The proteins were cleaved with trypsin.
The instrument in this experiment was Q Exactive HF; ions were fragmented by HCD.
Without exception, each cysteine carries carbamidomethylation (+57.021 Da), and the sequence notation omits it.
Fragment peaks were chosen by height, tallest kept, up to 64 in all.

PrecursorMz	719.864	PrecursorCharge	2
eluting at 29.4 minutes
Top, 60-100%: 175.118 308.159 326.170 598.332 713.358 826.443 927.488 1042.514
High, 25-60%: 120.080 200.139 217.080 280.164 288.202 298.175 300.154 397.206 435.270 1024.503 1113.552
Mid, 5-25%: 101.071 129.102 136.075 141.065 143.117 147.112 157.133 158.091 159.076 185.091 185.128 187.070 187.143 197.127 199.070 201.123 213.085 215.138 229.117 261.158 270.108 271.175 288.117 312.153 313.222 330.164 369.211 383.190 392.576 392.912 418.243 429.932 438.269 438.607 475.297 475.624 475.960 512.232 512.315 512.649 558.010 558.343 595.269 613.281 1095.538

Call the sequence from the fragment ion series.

The uncharged mass of the precursor at m/z 719.864 (2+) is 1437.713 Da.

y fragments, read from the C-terminus, starting with one water and one proton (19.018):
y1 175.118: +156.100 = R
y2 288.202: +113.084 = L/I
y3 435.270: +147.068 = F
y4 598.332: +163.062 = Y
y5 713.358: +115.026 = D
y6 826.443: +113.085 = L/I
y7 927.488: +101.045 = T
y8 1042.514: +115.026 = D
y9 1113.552: +71.038 = A
Subtract the last y ion from the whole peptide (MH+): 325.17 = residues left unassigned

The b series goes from the N-terminus, and its starting value is a proton (1.007):
b2 213.085: +212.078 = a gap that fits D + P (order open)
b3 326.170: +113.085 = L/I
b4 397.206: +71.036 = A
b5 512.232: +115.026 = D
b6 613.281: +101.049 = T

These steps get as far as [212.078 Da]LADTLDYFLR, leaving the gaps open. Leu and Ile weigh the same, so both are written L.

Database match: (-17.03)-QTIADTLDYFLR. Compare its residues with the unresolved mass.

(-17.03)-QT weighs 212.080, for the gap of 212.078.
Peptide mass: 1437.714 Da (calculated).

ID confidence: 0.99
Interpreted peaks: 175.118 y1+; 288.202 y2+; 435.270 y3+; 598.332 y4+; 713.358 y5+; 826.443 y6+; 927.488 y7+; 1042.514 y8+; 1113.552 y9+; 213.085 b2+; 326.170 b3+; 397.206 b4+; 512.232 b5+; 613.281 b6+; 158.091 y1-NH3+; 271.175 y2-NH3+; 418.243 y3-NH3+; 1024.503 y8-H2O+; 1095.538 y9-H2O+; 308.159 b3-H2O+; 595.269 b6-H2O+; 185.091 a2+; 298.175 a3+; 369.211 a4+; 157.133 int(IA-CO); 159.076 int(AD-CO); 185.128 int(IA); 187.070 int(AD); 187.143 int(TI-CO); 197.127 int(TI-H2O); 199.070 int(DT-H2O); 201.123 int(LD-CO); 215.138 int(TI); 217.080 int(DT); 229.117 int(LD); 261.158 int(FL); 270.108 int(ADT-H2O); 288.117 int(ADT); 300.154 int(IAD); 312.153 int(DTL-H2O); 330.164 int(DTL); 101.071 imm Q; 120.080 imm F; 136.075 imm Y